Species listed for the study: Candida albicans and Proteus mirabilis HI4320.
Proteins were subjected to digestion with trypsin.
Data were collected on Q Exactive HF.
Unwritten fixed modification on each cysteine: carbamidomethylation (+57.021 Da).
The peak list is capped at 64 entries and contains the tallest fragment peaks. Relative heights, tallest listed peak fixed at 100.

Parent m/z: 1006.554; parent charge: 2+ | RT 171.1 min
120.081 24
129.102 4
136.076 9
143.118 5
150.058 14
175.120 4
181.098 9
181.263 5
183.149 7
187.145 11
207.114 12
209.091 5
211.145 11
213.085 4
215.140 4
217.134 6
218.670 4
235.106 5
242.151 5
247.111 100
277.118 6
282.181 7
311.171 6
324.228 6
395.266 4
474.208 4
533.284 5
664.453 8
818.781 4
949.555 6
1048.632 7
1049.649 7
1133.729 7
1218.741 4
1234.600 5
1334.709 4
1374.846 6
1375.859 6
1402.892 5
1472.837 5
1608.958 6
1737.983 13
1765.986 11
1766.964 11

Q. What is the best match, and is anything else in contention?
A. LPLALRPGMVIGALSFEPM [99%]

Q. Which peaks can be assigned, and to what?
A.
150.058,y1
247.111,y2
211.145,b2
324.228,b3
395.266,b4
664.453,b6
1048.632,b10
1218.741,b12
183.149,a2
207.114,int. SF-CO
235.106,int. SF
242.151,int. IGA
277.118,int. FE
282.181,int. PLA
120.081,Imm-F

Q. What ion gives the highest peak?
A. For m/z 247.111, the assignment is y2: the last 2 residues (PM), charge 1+.